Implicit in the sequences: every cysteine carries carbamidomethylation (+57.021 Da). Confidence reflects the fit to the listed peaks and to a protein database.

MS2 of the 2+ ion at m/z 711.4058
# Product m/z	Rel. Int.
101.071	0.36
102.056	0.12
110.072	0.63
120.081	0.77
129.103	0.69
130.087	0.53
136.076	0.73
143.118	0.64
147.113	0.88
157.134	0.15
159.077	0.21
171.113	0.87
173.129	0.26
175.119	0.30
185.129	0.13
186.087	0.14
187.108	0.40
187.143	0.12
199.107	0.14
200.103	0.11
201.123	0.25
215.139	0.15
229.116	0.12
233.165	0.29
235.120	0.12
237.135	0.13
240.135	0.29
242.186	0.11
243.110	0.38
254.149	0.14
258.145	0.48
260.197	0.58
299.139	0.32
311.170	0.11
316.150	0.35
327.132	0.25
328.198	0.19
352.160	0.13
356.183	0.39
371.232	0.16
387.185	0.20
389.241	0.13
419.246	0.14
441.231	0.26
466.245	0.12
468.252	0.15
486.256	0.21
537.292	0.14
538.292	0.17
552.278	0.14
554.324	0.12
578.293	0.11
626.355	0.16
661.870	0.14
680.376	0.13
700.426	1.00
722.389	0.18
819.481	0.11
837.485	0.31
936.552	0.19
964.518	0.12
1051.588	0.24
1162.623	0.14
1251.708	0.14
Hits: {"VASLDVHPTIELK": 0.99}
Modified residues: none | Chemical formula: C64H108N16O20 | Share of listed intensity explained: 63% | Cleavages seen: 10 of 12 | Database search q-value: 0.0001 | Source protein: BIG2 domain-containing protein (npp-12, P91495) | Position in protein: 1286-1298 | Organism: Caenorhabditis elegans | Neutral mass: 1420.797 Da | Stretches of unproven order: P8-I10
Marked peaks:
102.06 → E immonium
110.07 → H immonium
129.10 → y1-H2O
130.09 → y1-NH3
143.12 → a2
147.11 → y1
159.08 → internal AS
171.11 → b2
173.13 → internal SL-CO
187.14 → internal TI-CO
199.11 → internal PT
201.12 → internal SL
215.14 → internal TI
235.12 → internal HP
237.14 → internal VH
240.14 → b3-H2O
242.19 → y2-H2O
258.15 → b3
260.20 → y2
316.15 → internal SLD
352.16 → internal DVH
371.23 → b4
389.24 → y3
419.25 → y7++
468.25 → b5-H2O
486.26 → b5
554.32 → internal PTIEL
626.36 → y11++
661.87 → y12++
700.43 → y6
722.39 → b7
819.48 → y7-H2O
837.49 → y7
936.55 → y8
1051.59 → y9
1162.62 → b11
1251.71 → y11

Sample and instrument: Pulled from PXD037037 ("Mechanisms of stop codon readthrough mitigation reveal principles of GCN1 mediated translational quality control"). Species listed for the study: Caenorhabditis elegans and Homo sapiens. enzyme=trypsin. The fragmentation method was HCD, and the measurements were made on Q Exactive HF.